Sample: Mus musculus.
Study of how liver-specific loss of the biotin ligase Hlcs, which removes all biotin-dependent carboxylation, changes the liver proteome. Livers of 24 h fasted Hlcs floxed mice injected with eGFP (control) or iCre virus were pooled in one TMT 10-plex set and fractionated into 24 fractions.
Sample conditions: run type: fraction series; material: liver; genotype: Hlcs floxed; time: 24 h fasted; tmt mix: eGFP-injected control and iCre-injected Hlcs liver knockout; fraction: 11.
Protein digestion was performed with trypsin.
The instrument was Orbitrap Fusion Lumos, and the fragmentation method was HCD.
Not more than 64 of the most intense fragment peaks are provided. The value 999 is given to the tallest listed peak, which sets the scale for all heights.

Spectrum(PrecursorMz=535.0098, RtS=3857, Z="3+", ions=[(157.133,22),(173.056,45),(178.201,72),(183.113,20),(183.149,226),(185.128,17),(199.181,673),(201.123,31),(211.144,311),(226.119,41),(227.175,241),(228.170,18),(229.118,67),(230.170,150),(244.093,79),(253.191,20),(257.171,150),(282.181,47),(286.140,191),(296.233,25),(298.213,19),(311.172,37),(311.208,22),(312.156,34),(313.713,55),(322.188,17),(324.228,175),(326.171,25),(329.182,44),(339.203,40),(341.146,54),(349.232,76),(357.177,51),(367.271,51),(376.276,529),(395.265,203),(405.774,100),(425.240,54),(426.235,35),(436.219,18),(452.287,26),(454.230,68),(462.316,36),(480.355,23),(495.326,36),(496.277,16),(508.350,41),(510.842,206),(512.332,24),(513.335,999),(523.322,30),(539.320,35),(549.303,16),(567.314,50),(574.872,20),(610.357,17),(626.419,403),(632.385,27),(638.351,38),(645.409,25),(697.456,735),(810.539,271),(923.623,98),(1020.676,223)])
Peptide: LLLDGAPLIAIHK[TMT6plex] 0.99
Monoisotopic mass: 1602.0072 Da
Precursor error: +0.3 ppm
Explained intensity: 89%
Bonds covered: 10 of 12
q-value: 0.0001
Precursor neutral mass: 1602.008 Da
Peak labels: [(376.276, "y1"), (513.335, "y2"), (257.171, "y2++"), (626.419, "y3"), (313.713, "y3++"), (697.456, "y4"), (349.232, "y4++"), (810.539, "y5"), (405.774, "y5++"), (923.623, "y6"), (462.316, "y6++"), (1020.676, "y7"), (510.842, "y7++"), (574.872, "y9++"), (632.385, "y10++"), (227.175, "b2"), (495.326, "y2-H2O"), (199.181, "a2"), (157.133, "int. IA-CO"), (173.056, "int. DG"), (183.149, "int. PL-CO"), (185.128, "int. IA"), (201.123, "int. LD-CO"), (211.144, "int. PL"), (226.119, "int. GAP"), (229.118, "int. LD"), (244.093, "int. DGA"), (282.181, "int. APL"), (286.140, "int. LDG"), (298.213, "int. LIA"), (322.188, "int. AIH"), (324.228, "int. PLI"), (339.203, "int. GAPL"), (341.146, "int. DGAP"), (357.177, "int. LDGA"), (395.265, "int. APLI"), (508.350, "int. PLIAI"), (645.409, "int. PLIAIH"), (230.170, "whole tag")]